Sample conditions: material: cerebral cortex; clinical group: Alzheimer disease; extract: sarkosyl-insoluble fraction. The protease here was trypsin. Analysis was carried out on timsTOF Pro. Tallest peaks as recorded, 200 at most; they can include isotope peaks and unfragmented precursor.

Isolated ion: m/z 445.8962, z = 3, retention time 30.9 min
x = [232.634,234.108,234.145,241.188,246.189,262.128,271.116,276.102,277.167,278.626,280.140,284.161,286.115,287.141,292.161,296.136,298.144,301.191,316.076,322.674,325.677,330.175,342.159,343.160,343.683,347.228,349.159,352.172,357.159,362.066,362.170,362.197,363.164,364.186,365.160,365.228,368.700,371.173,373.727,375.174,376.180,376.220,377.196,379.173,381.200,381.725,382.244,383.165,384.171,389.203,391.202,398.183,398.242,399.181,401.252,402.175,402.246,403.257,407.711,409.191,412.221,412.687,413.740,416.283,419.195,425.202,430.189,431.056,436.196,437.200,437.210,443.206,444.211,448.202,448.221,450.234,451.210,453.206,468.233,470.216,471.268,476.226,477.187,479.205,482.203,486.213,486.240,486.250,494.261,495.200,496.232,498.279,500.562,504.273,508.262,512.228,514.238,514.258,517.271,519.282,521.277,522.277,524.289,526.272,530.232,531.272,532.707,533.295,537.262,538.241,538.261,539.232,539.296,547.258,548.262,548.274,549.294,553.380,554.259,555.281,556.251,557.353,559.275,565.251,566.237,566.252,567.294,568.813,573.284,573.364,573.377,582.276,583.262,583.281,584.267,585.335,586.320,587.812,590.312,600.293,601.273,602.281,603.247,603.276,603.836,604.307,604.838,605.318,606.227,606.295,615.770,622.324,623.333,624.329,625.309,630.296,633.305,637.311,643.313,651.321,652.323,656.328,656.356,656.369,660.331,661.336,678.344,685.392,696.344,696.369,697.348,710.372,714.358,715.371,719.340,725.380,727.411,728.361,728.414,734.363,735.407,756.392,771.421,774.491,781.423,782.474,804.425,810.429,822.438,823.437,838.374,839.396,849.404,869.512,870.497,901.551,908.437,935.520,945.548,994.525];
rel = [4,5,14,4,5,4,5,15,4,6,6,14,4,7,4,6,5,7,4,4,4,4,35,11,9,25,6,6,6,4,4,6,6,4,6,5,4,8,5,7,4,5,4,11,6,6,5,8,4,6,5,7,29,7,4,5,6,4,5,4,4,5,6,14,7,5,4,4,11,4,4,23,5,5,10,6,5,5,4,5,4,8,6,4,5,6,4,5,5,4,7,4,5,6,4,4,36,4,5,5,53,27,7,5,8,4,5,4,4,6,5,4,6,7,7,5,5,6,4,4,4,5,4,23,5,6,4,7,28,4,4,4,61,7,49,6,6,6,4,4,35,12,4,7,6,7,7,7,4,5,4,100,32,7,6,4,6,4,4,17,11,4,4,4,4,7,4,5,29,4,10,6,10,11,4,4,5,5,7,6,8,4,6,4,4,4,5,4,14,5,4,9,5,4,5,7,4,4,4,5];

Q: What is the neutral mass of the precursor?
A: Take the m/z, subtract 1.00728, multiply what remains by 3, and you get 1334.667 Da.

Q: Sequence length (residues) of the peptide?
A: It contains 12 residues.

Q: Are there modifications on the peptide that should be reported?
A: Reportable modification: yes; propionamide on C9.

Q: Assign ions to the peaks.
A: 234.145 y2, 347.228 y3, 521.277 y4, 622.324 y5, 735.407 y6, 822.438 y7, 994.525 y9, 342.159 b3, 443.206 b4, 514.238 b5, 601.273 b6, 714.358 b7, 604.307 y5-H2O, 804.425 y7-H2O, 496.232 b5-H2O, 583.262 b6-H2O, 696.344 b7-H2O, 276.102 internal-TC(pam), 296.136 internal-GHT, 343.160 b3+i, 444.211 b4+i, 522.277 y4+i, 602.281 b6+i, 623.333 y5+i, 697.348 b7-H2O+i, 823.437 y7+i

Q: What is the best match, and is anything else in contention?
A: FGHTASITC(pam)LSK, probability 99%

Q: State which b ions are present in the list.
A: b3, b4, b5, b6 and b7.

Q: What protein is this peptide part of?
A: WD repeat-containing protein 7 (WDR7, Q9Y4E6), residues 61 to 72.

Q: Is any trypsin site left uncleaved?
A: No site was missed.